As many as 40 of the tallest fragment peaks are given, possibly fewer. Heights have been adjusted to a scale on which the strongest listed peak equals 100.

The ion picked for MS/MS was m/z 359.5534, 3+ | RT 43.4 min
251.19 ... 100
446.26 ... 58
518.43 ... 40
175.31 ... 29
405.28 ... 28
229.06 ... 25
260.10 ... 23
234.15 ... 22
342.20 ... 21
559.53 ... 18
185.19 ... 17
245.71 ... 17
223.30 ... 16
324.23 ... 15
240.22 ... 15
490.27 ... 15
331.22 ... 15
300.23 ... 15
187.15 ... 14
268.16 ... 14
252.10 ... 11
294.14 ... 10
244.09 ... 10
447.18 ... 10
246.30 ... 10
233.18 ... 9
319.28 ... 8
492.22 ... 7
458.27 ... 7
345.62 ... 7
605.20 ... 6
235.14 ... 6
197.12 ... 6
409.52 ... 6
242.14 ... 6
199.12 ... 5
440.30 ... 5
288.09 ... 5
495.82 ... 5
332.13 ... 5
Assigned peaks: 233.18 [b2-H2O], 242.14 [y2-H2O], 251.19 [b2], 260.10 [y2 or b5^2], 331.22 [y3], 405.28 [b4], 409.52 [b8^2], 446.26 [y4], 447.18 [y4 13C], 518.43 [b5], 559.53 [y5]
Matches:
1. LHPGIIDAIK, secure
Mods: none | Mass error: -0.6 ppm | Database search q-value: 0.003 | Species: Mus musculus | Order taken from the database: L1-H2, P3-G4, I9-K10

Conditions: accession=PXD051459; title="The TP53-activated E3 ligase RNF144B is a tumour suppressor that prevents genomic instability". The sample comes from Mus musculus. The sample: material: oncogene-expressing (E1A, HRas G12V) mouse embryonic fibroblasts; genotype: Rnf144b knockdown (shRNA); medium: DMEM with 10% FBS. Enzyme used for proteolysis: trypsin. Spectra were recorded on Orbitrap Eclipse using HCD fragmentation. Fragment m/z values are accurate only to about 0.5.